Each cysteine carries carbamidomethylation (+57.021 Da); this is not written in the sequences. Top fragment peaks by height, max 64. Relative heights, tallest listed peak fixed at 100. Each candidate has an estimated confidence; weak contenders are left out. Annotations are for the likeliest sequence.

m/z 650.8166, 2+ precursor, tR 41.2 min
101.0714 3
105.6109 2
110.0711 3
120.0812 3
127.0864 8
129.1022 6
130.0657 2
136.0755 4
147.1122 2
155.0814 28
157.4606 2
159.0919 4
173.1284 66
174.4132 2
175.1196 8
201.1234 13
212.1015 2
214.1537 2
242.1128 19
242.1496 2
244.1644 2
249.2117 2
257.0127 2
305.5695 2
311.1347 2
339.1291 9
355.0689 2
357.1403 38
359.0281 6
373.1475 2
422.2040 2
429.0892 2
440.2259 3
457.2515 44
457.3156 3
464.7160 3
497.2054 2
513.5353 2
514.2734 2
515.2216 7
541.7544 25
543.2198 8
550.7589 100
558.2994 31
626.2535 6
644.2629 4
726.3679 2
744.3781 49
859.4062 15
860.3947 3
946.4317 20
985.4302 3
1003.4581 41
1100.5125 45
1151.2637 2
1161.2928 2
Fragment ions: 175.1196 -> y1; 457.2515 -> y4; 558.2994 -> y5; 744.3781 -> y6; 859.4062 -> y7; 946.4317 -> y8; 1003.4581 -> y9; 1100.5125 -> y10; 550.7589 -> y10^2; 201.1234 -> b2; 440.2259 -> y4-NH3; 726.3679 -> y6-H2O; 464.7160 -> y8-H2O^2; 541.7544 -> y10-H2O^2; 173.1284 -> a2; 127.0864 -> PG-CO internal; 155.0814 -> PG internal; 212.1015 -> PN internal; 242.1128 -> PGS internal; 357.1403 -> PGSD internal; 543.2198 -> PGSDW internal; 644.2629 -> PGSDWT internal; 159.0919 -> imm(W)
ID: TVPGSDWTPNAR
Posterior probability: 99%
Modified residues: none | Elemental formula: C56H85N17O19 | Mass error: -1.6 ppm | Intensity explained: 86% | Bond coverage: 8 of 11 | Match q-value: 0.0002 | Observed mass: 1299.619 Da

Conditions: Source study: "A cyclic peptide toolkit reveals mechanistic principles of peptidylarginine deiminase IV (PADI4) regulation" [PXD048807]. Organism of origin: Mus musculus. Experimental condition: strain: E14 mouse embryonic stem cells; material: cell lysate; genotype: stable expression of human PADI4; extract: cyclic peptide pull-down. Digest: trypsin. Fragment spectra were generated by HCD and measured on Q Exactive.